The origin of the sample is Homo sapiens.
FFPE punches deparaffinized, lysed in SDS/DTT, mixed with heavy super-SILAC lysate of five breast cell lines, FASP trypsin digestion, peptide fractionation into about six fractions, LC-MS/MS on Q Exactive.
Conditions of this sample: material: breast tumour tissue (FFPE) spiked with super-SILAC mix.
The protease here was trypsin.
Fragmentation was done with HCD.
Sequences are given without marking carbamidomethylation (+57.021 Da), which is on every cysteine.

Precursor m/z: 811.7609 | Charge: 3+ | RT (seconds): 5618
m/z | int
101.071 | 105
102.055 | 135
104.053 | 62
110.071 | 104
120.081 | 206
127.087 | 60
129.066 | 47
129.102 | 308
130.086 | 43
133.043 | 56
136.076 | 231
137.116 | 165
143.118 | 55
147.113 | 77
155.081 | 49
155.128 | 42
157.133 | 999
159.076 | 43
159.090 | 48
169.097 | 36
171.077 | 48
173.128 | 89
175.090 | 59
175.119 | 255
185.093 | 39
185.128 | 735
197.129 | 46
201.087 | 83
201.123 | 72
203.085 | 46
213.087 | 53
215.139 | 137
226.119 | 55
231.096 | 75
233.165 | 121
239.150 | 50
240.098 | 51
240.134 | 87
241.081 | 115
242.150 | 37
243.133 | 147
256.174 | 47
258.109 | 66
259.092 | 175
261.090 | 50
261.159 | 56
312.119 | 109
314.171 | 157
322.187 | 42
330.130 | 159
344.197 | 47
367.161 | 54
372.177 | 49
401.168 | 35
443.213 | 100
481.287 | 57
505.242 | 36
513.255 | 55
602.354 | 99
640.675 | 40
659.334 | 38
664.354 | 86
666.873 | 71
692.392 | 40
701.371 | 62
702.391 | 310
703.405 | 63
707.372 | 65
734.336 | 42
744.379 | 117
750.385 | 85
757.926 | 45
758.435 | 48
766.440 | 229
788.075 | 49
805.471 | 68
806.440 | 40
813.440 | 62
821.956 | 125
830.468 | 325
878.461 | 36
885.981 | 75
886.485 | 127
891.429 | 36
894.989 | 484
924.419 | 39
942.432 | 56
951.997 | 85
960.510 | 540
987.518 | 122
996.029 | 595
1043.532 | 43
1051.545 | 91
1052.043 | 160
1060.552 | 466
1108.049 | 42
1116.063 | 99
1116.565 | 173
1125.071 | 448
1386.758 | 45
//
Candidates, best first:
1) ALEEAMEQKAELERLNKQFR, high, 99%
Modified residues: none
Mass error: +5.2 ppm
Explained intensity: 74%
Bond coverage: 15 of 19
Protein's organism: Homo sapiens
Observed mass: 2432.261 Da
Labelled peaks:
mz,ion
101.071,imm Q
102.055,imm E
104.053,imm M
120.081,imm F
157.133,a2
175.090,internal AM-CO
175.119,y1
185.128,b2
201.087,internal EA
203.085,internal AM
215.139,internal LE-CO
231.096,internal EE-CO
240.098,internal EQ-H2O
241.081,internal EE-H2O
243.133,internal LE
258.109,internal EQ
259.092,internal EE
261.090,internal ME
312.119,internal EEA-H2O
314.171,b3
322.187,y2
330.130,internal EEA
372.177,internal LEE
443.213,b4
481.287,y7++
602.354,y9++
666.873,y10++
702.391,y11++
707.372,y17+++
750.385,y18+++
757.926,y12-NH3++
758.435,y12-NH3++ M+1
766.440,y12++
788.075,y19+++
805.471,y6
821.956,y13-NH3++
830.468,y13++
885.981,y14-H2O++
886.485,y14-H2O++ M+1
894.989,y14++
951.997,y15-NH3++
960.510,y15++
987.518,y16-NH3++
996.029,y16++
1051.545,y17-H2O++
1052.043,y17-NH3++
1060.552,y17++
1116.063,y18-H2O++
1116.565,y18-NH3++
1125.071,y18++
1386.758,y11-NH3